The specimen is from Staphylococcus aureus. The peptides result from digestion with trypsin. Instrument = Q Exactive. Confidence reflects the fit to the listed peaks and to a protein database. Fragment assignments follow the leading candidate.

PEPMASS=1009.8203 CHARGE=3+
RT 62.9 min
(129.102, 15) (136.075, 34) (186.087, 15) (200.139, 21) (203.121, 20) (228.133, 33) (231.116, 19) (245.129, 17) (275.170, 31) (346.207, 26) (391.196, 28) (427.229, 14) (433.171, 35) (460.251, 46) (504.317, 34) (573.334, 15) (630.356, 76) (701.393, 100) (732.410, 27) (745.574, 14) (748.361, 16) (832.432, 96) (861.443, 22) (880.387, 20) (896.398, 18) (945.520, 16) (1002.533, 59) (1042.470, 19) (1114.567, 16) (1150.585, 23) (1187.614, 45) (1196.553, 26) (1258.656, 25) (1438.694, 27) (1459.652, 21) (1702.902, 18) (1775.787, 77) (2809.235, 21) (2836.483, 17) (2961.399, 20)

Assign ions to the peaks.
y3 at 275.17, y4 at 346.21, y5 at 460.25, y6 at 573.33, y7 at 630.36, y8 at 701.39, y9 at 832.43, y10 at 945.52, y11 at 1002.53, y13 at 1187.61, y14 at 1258.66, b2 at 228.13, b3 at 391.20, b7 at 748.36, b8 at 861.44, y1-H2O at 129.10, a2 at 200.14, internal-GQ at 186.09, Y immonium at 136.08

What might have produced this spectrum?
NLYTAGQINGTSGYEEAAGQGLMAGINAAGK - secure